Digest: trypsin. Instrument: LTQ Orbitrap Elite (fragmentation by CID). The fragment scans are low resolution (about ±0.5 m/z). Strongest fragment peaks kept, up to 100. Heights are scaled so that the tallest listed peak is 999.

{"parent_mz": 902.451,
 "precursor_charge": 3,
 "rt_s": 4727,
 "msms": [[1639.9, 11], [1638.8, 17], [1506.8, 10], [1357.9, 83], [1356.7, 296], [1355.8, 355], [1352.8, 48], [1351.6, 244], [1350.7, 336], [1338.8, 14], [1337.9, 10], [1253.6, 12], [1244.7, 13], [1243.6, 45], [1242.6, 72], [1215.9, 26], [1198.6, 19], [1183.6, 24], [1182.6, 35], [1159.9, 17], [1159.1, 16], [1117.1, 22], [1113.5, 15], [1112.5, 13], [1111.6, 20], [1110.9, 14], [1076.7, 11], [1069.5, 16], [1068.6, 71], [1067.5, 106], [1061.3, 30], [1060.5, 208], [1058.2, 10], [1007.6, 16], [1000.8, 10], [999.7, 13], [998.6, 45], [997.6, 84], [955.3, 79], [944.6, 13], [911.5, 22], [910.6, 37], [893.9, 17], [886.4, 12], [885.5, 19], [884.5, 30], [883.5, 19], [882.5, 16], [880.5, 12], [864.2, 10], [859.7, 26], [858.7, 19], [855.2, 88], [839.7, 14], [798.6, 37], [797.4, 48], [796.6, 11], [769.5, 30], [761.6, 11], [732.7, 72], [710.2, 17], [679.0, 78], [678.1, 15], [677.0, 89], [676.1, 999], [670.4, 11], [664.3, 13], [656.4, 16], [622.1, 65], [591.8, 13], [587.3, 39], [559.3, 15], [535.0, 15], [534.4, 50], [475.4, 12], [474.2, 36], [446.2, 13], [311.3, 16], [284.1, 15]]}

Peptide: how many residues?
Peptide length = 23 residues.

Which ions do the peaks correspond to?
y9	1067.5
y10 +D	1182.6
y11 +A	1253.6
y12 +P	1350.7
y12++	676.1
y13++ +I	732.7
y15++ +NM	855.2
y17++ +LS	955.3
y19++ +PI	1060.5
y20++ +L	1117.1
b3 +FYY	474.2
b4 +L	587.3
b6 +PI	797.4
b7 +L	910.6
b8 +S	997.6
b9 +N	1111.6
b10 +M	1242.6
b11 +I	1355.8
b14 +PAD	1638.8
b15-H2O++	859.7
a6	769.5
b3 iso1	475.4
b7 iso1	911.5
b9 iso1	1112.5
y10 iso1	1183.6
b10 iso1	1243.6
y12 iso1	1351.6
b11 iso1	1356.7
b14 iso1	1639.9

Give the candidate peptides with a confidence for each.
FYYLPILSNMIPADPEMSAYIEK
P(correct): 0.99

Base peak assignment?
For m/z 676.1, the assignment is y12++: the last 12 residues (PADPEMSAYIEK), charge 2+.

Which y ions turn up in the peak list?
y9, y10, y11, y12, y13, y15, y17, y19 and y20.

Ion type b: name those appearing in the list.
b3, b4, b6, b7, b8, b9, b10, b11 and b14.